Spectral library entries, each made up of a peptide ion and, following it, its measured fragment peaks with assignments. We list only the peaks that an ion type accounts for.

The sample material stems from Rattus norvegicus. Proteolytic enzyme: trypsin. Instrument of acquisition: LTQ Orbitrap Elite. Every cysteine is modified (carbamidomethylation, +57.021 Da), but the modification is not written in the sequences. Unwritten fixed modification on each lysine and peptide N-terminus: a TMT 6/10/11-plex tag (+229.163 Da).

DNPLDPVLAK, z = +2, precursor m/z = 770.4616
* 230.170,"53" [cleaved tag]
* 326.171,"10" [PLD internal]
* 345.197,"36" [b1+]
* 376.276,"32" [y1+]
* 431.245,"18" [a2+]
* 447.313,"29" [y2+]
* 459.241,"40" [b2+]
* 556.293,"14" [b3+]
* 560.397,"27" [y3+]
* 641.380,"9" [a4+]
* 659.463,"4" [y4+]
* 669.378,"14" [b4+]
* 756.519,"100" [y5+]
* 761.947,"8" [p-NH3++]
* 767.378,"5" [b5-NH3+]
* 784.404,"98" [b5+]
* 871.546,"13" [y6+]
* 952.532,"4" [a7+]
* 980.524,"8" [b7+]
* 1081.690,"11" [y8+]
* 1093.609,"4" [b8+]
* 1164.651,"5" [b9+]
* 1195.727,"5" [y9+]
Assignment confidence: 99%

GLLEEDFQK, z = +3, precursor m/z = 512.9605
* 101.071,"5" [imm. Q]
* 102.055,"26" [imm. E]
* 120.081,"100" [imm. F]
* 230.170,"34" [cleaved tag]
* 244.157,"8" [y2-NH3++]
* 287.192,"10" [b1+]
* 372.281,"16" [a2+]
* 376.276,"79" [y1+]
* 400.276,"56" [b2+]
* 485.365,"12" [a3+]
* 487.308,"30" [y2-NH3+]
* 504.334,"45" [y2+]
* 614.408,"9" [a4+]
* 642.402,"39" [b4+]
* 651.403,"12" [y3+]
* 743.451,"9" [a5+]
* 771.445,"11" [b5+]
* 868.462,"6" [b6-H2O+]
* 886.472,"43" [b6+]
Assignment confidence: 99%

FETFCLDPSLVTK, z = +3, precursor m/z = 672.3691
* 120.081,"34" [imm. F]
* 133.043,"35" [imm. C(cam)]
* 157.098,"16" [PS-CO internal]
* 167.082,"23" [PS-H2O internal]
* 185.092,"25" [PS internal]
* 230.170,"42" [cleaved tag]
* 280.165,"17" [PSL-H2O internal]
* 298.176,"17" [PSL internal]
* 376.276,"42" [y1+]
* 377.241,"13" [b1+]
* 389.152,"14" [CLD internal]
* 477.324,"100" [y2+]
* 506.281,"22" [b2+]
* 576.392,"65" [y3+]
* 607.328,"54" [b3+]
* 689.473,"18" [y4+]
* 754.397,"42" [b4+]
* 755.413,"14" [y11++]
* 776.509,"18" [y5+]
* 873.560,"33" [y6+]
* 914.427,"36" [b5+]
Assignment confidence: 99%

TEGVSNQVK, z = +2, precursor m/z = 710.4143
* 230.170,"100" [cleaved tag]
* 303.224,"14" [a1+]
* 331.218,"23" [b1+]
* 376.276,"50" [y1+]
* 432.265,"13" [a2+]
* 460.260,"26" [b2+]
* 475.345,"21" [y2+]
* 517.281,"19" [b3+]
* 588.354,"19" [a4+]
* 603.403,"8" [y3+]
* 616.350,"28" [b4+]
* 701.410,"16" [p-H2O++]
* 701.903,"27" [p-NH3++]
* 703.383,"16" [b5+]
* 717.446,"9" [y4+]
* 804.478,"27" [y5+]
* 817.422,"22" [b6+]
* 917.489,"8" [a7+]
* 945.484,"28" [b7+]
* 960.565,"21" [y7+]
* 1044.555,"24" [b8+]
* 1089.613,"17" [y8+]
Assignment confidence: 99%

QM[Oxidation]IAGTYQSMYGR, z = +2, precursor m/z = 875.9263
* 136.076,"20" [imm. Y]
* 175.119,"17" [y1+]
* 230.170,"80" [cleaved tag]
* 330.234,"29" [a1+]
* 358.229,"30" [b1+]
* 378.179,"9" [y3-NH3+]
* 395.205,"7" [y3+]
* 441.267,"17" [b2-CH4SO+]
* 505.267,"8" [b2+]
* 554.353,"10" [b3-CH4SO+]
* 843.927,"88" [p-CH4SO++]
* 844.428,"100" [p-CH4SO++ isotope]
* 904.414,"11" [y7+]
* 1062.487,"12" [y9+]
* 1329.630,"25" [y12-CH4SO+]
Assignment confidence: 99%